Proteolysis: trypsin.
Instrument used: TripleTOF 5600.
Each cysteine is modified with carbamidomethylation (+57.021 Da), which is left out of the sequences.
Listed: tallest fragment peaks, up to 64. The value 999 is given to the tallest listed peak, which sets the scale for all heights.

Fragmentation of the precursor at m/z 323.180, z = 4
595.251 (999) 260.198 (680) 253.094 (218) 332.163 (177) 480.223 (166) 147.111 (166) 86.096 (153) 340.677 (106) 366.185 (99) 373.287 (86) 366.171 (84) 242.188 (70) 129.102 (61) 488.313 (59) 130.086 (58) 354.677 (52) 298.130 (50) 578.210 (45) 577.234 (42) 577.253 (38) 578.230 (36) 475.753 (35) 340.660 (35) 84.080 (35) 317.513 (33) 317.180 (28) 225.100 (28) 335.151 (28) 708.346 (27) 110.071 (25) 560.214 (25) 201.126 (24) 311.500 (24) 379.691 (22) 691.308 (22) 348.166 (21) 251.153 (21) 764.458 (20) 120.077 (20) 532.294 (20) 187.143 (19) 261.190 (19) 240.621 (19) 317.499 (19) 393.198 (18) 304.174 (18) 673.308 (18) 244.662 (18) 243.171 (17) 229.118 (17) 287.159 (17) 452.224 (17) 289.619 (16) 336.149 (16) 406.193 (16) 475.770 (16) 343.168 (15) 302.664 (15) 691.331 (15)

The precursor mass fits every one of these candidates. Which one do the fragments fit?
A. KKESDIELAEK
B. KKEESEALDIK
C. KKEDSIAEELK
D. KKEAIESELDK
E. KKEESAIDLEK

Best fit: B
The b and y ions that match come to 2 for A, 6 for B, 3 for C, 2 for D and 2 for E.

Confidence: 98%
Annotated peaks:
| m/z | ion |
|---|---|
| 86.096 | Imm-L/I |
| 129.102 | b2++ |
| 130.086 | y1-NH3 |
| 147.111 | y1 |
| 242.188 | y2-H2O |
| 243.171 | y2-NH3 |
| 244.662 | y4++ |
| 260.198 | y2 |
| 366.185 | b6++ |
| 488.313 | y4 |